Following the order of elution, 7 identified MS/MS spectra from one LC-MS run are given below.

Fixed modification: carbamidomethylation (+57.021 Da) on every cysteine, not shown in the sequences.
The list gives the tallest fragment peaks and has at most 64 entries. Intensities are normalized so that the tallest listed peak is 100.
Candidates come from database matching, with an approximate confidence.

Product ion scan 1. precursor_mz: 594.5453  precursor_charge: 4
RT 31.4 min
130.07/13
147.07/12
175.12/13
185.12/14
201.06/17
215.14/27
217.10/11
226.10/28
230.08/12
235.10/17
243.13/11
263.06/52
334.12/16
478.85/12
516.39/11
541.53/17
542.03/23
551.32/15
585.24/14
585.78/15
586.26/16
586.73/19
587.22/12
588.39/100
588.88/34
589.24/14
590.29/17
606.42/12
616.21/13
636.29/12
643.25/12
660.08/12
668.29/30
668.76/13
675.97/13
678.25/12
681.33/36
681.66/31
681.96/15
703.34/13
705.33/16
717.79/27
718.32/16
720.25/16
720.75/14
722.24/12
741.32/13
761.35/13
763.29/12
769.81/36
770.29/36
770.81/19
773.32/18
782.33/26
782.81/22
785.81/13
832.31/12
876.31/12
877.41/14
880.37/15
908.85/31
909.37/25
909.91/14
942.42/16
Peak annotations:
175.12: y1
235.10: a2
263.06: b2
334.12: b3
590.29: y5
616.21: b6
668.29: y11++
681.33: y18+++
703.34: y6
717.79: y12++
782.33: y13++
832.31: y14++
880.37: y15++
908.85: y16++
Peptide candidates:
1. FDAPQGPVEVM[+15.9949]PNHHLSQTVR	0.98
Chemical formula: C103H159N31O32S
Explained intensity: 26%
Backbone bonds with an ion: 11 of 20
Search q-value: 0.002

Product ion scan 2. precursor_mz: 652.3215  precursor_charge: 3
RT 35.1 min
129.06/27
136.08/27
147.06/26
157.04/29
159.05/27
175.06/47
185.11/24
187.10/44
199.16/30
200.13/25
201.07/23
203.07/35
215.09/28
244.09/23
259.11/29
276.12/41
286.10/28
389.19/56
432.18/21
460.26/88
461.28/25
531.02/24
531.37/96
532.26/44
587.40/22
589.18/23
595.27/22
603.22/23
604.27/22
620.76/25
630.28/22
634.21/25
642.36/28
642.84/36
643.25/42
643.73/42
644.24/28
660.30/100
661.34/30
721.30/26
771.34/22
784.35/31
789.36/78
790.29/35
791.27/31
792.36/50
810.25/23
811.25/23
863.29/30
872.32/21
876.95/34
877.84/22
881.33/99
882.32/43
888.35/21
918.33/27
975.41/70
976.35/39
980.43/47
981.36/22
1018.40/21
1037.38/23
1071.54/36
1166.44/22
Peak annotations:
157.04: y1-H2O
175.06: y1
203.07: b2
259.11: y2-NH3
276.12: y2
286.10: b3-H2O
389.19: y3
432.18: b5 or b10-H2O++
460.26: y4
461.28: y4 isotope
531.37: y5
532.26: y5 isotope
642.36: y6-H2O
660.30: y6
661.34: y6 isotope
721.30: b8-H2O
771.34: y7-H2O
784.35: b17++
789.36: y7
790.29: y7 isotope
792.36: b9-H2O
810.25: b9
876.95: y18++
881.33: b10
882.32: b10 isotope
918.33: y8
975.41: y9
976.35: y9 isotope
980.43: b11
981.36: b11 isotope
1037.38: b12
1166.44: b13
Peptide candidates:
1. SDTAGIHGAAVGEEEAALTR	0.99
Chemical formula: C80H131N25O32
Explained intensity: 62%
Backbone bonds with an ion: 12 of 19
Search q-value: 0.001

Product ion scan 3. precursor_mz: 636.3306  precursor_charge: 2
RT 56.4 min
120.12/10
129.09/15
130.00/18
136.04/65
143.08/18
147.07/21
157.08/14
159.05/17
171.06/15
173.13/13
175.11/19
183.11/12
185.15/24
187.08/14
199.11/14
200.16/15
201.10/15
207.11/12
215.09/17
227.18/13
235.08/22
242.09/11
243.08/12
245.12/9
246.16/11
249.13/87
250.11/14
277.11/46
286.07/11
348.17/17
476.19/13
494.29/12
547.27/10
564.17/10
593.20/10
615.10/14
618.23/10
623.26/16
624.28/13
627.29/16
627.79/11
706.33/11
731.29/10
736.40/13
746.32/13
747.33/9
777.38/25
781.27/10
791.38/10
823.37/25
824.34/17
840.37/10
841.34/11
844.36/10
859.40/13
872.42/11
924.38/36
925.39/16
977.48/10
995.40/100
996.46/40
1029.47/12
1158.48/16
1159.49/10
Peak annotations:
120.12: immonium F
129.09: y1-H2O
130.00: y1-NH3
136.04: immonium Y
147.07: y1
246.16: y2
249.13: a2
277.11: b2
348.17: b3
476.19: y4
623.26: y5
627.29: precursor-H2O++
736.40: y6
823.37: y7
824.34: y7 isotope
924.38: y8
925.39: y8 isotope
977.48: y9-H2O
995.40: y9
996.46: y9 isotope
1158.48: y10
1159.49: y10 isotope
Peptide candidates:
1. LYATSLFDDVK	0.99
Chemical formula: C59H90N12O19
Explained intensity: 53%
Backbone bonds with an ion: 9 of 10
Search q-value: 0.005

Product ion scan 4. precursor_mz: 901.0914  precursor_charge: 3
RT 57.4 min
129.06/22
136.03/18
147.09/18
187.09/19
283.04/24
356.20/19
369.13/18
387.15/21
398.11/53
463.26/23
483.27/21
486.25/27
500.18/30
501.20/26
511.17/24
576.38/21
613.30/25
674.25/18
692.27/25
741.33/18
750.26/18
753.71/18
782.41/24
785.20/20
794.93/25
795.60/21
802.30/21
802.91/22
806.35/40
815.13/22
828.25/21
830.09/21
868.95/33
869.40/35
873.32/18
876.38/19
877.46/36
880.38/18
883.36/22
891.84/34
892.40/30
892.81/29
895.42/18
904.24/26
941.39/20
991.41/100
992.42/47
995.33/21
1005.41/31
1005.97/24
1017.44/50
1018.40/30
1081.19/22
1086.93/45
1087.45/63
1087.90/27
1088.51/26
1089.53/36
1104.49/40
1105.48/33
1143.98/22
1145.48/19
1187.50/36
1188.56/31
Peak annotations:
129.06: y1-H2O
136.03: immonium Y
147.09: y1
187.09: b2
283.04: b3-H2O
398.11: b4-H2O
463.26: y4
511.17: b5-H2O
576.38: y5
613.30: b10++
692.27: b6
750.26: b13++
802.91: y15++
806.35: y7
876.38: y16++
877.46: y8
895.42: precursor-H2O+++
941.39: y17++
991.41: y9
992.42: y9 isotope
1005.41: y18++
1087.45: y19++
1104.49: y10
1105.48: y10 isotope
1143.98: y20++
Peptide candidates:
1. EGNDLYEEFKESGVINADDLTQSK	0.99
Chemical formula: C115H177N29O46
Explained intensity: 44%
Backbone bonds with an ion: 16 of 23
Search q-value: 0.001

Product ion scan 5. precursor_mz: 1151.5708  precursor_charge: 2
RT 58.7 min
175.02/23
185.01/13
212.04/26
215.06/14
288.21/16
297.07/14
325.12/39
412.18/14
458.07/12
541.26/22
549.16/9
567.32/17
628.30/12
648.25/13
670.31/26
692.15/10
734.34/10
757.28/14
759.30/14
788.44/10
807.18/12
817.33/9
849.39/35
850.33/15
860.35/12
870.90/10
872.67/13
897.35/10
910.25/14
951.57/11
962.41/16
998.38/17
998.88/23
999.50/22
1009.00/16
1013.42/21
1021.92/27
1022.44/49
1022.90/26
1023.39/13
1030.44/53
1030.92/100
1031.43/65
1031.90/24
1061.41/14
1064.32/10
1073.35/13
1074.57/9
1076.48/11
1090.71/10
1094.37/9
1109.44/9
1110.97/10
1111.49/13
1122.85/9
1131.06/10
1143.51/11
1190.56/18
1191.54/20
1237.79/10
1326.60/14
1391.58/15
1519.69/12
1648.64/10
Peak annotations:
175.02: y1
215.06: a2
288.21: y2
567.32: b5
734.34: y6
849.39: y7
850.33: y7 isotope
962.41: y8
999.50: b9
1030.92: y18++
1076.48: y9
1190.56: y10
1519.69: y13
1648.64: y14
Peptide candidates:
1. EIPNISEESLNNLDEM[+15.9949]GIIR	0.99
Chemical formula: C96H160N26O37S
Explained intensity: 27%
Backbone bonds with an ion: 12 of 19
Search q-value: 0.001

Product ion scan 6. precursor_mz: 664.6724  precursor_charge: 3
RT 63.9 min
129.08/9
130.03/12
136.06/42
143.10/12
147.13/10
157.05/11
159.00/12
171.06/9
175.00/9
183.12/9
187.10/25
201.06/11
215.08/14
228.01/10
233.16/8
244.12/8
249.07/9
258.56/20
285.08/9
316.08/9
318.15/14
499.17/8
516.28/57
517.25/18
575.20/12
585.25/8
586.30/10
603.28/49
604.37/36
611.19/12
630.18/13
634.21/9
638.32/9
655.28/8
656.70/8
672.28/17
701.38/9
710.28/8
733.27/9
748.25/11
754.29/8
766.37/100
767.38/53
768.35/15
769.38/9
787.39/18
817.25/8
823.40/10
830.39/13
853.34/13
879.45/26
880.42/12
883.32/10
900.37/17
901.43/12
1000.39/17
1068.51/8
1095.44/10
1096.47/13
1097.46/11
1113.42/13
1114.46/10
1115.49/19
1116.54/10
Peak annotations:
136.06: immonium Y
143.10: a2
157.05: y1-H2O
159.00: immonium W
171.06: b2
175.00: y1
285.08: b3
516.28: y4
517.25: y4 isotope
585.25: y5-H2O
586.30: y5-NH3
603.28: y5
754.29: b7-NH3
766.37: y6
767.38: y6 isotope
787.39: b15++
879.45: y7
880.42: y7 isotope
900.37: b17-H2O++
1000.39: b10
1113.42: b11
1114.46: b11 isotope
Peptide candidates:
1. GLNAQWTDGGLLYSPPFR	0.99
Chemical formula: C92H134N24O26
Explained intensity: 51%
Backbone bonds with an ion: 9 of 17
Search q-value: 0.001

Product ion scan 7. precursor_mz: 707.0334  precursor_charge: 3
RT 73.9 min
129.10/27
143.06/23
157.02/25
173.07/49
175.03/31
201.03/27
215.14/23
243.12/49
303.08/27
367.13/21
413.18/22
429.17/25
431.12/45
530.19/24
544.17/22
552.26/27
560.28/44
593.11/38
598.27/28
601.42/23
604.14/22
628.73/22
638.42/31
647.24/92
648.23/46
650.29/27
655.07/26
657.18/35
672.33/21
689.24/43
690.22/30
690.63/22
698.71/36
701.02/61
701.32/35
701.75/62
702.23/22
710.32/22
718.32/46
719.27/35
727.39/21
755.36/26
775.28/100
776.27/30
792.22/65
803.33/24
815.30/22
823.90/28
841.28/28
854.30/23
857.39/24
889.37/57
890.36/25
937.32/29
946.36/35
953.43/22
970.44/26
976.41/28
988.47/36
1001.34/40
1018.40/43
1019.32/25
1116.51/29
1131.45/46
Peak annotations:
129.10: a2
157.02: b2
175.03: y1
303.08: y3
413.18: y4-H2O
429.17: a5
431.12: y4
552.26: b6-H2O
560.28: y5
647.24: y6
648.23: y6 isotope
701.75: y14++ or b14++
718.32: y7
775.28: y8
776.27: y8 isotope
857.39: b9-H2O
889.37: y9
890.36: y9 isotope
937.32: b19++ or y18-H2O++
946.36: y18++
970.44: b10-H2O
988.47: b10
1018.40: y10
1019.32: y10 isotope
1131.45: y11
Peptide candidates:
1. GVATQIFSALLENGASEQGAR	0.99
Chemical formula: C90H147N27O32
Explained intensity: 46%
Backbone bonds with an ion: 12 of 20
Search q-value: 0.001

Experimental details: Experimental condition: organism: marine plankton community; material: filtered near-surface seawater particles. Proteolytic enzyme: trypsin. The mass spectrometer used for acquisition was Orbitrap Fusion. Fragment m/z values are accurate only to about 0.5.